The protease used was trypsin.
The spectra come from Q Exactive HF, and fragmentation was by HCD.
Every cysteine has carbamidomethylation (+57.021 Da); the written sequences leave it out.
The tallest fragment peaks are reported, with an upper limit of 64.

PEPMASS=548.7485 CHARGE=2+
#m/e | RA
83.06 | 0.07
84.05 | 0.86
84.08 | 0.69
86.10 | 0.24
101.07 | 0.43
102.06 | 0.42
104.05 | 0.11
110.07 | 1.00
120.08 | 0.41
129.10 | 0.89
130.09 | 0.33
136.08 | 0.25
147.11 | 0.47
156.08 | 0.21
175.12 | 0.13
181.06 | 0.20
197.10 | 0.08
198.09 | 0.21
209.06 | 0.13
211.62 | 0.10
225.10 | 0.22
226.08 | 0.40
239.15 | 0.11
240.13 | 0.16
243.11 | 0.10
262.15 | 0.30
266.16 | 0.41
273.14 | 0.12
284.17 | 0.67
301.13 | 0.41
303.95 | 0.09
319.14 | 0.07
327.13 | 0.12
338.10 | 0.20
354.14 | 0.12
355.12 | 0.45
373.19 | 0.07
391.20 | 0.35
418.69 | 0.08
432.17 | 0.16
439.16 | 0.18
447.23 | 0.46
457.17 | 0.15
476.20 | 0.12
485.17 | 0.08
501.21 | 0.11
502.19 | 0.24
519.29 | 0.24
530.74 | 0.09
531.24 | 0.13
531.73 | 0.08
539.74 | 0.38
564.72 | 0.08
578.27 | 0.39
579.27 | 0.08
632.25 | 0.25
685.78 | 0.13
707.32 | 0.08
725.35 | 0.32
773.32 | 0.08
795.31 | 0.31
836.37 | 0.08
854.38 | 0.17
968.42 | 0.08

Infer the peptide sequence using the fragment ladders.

The 2+ precursor at m/z 548.7485 corresponds to a neutral mass of 1095.482 Da.

For the y series, read from the C-terminus and start from water plus a proton (19.018):
y1 147.11: +128.09 = K
y2 284.17: +137.06 = H
y3 447.23: +163.06 = Y
y4 578.27: +131.04 = M
y5 725.35: +147.08 = F
y6 854.38: +129.03 = E
y7 968.42: +114.04 = N
Interval from the last y ion to the full peptide (MH+): 128.07 = Q

For the matched peptide, QNEFMYHK, the calculated mass is 1095.481 Da.

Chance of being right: 0.99
Labelled peaks: 147.11: y1, 284.17: y2, 447.23: y3, 578.27: y4, 725.35: y5, 854.38: y6, 968.42: y7, 243.11: b2, 129.10: y1-H2O, 130.09: y1-NH3, 266.16: y2-H2O, 836.37: y6-H2O, 418.69: y6-H2O^2+, 476.20: y7-NH3^2+, 225.10: b2-H2O, 226.08: b2-NH3, 354.14: b3-H2O, 355.12: b3-NH3, 501.21: b4-H2O, 502.19: b4-NH3, 632.25: b5-H2O, 795.31: b6-H2O, 101.07: a1, 539.74: prec-H2O^2+, 273.14: int. YH-CO, 301.13: int. YH, 432.17: int. MYH, 84.05: imm E-H2O, 84.08: imm K-NH3, 102.06: imm E, 104.05: imm M, 110.07: imm H, 120.08: imm F, 136.08: imm Y